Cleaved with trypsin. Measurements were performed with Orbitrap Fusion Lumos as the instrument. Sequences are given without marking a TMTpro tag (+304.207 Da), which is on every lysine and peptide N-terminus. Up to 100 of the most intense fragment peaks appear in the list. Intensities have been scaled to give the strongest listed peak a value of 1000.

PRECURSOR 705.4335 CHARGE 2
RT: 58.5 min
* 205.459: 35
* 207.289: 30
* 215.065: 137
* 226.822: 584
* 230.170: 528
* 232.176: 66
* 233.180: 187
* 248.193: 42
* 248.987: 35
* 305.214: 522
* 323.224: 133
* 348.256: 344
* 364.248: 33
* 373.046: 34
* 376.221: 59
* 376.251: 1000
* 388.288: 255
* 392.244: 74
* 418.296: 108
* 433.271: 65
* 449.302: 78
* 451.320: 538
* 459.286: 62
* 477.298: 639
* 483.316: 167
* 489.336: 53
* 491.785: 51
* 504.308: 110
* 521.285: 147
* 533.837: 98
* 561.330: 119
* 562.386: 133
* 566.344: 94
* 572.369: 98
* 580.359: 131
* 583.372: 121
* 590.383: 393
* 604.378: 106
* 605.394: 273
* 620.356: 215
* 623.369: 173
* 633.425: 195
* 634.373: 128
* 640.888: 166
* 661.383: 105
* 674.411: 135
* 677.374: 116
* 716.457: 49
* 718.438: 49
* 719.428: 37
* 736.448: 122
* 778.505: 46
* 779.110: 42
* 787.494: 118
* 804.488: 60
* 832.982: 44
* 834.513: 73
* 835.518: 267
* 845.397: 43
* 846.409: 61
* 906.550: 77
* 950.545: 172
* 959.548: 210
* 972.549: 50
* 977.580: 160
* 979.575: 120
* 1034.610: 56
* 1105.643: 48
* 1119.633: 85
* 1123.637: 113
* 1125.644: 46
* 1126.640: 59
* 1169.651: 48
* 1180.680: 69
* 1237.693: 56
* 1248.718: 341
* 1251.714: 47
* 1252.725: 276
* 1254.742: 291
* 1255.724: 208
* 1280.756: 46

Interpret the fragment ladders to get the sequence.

Precursor at m/z 705.4335 and 2+, hence neutral mass 1408.852 Da.

From the C-terminus, the y series, with water plus one proton (19.018) as its origin:
y1 451.320: +432.302 = K(+304.21)
y2 566.344: +115.024 = D
y3 623.369: +57.025 = G
y4 736.448: +113.079 = L/I
y6 906.550: +170.102 = a gap, perhaps A + V, or G + L/I
y7 1034.610: +128.060 = Q
Intact peptide (MH+) less the final y ion: 375.25 = A with the terminal +304.21

b series read N-terminus first; origin at a proton (1.007):
b1 376.251: +375.244 = A with the terminal +304.21
b2 504.308: +128.057 = Q
b3 561.330: +57.022 = G
b4 674.411: +113.081 = L/I
b5 787.494: +113.083 = L/I
b7 959.548: +172.054 = a gap, perhaps D + G
What remains between the final b ion and the whole peptide (MH+, less water)? 432.30 = K(+304.21)

The match is the peptide AQGILGDK. Its calculated mass is 1408.854 Da. The ladders do not distinguish L from I.

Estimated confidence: 99%
Ion assignments:
ion	m/z
y1	451.320
y2	566.344
y3	623.369
y4	736.448
y6	906.550
y7	1034.610
b1	376.251
b2	504.308
b3	561.330
b4	674.411
b5	787.494
b7	959.548
y4-H2O	718.438
y4-NH3	719.428
a1	348.256
intact tag	305.214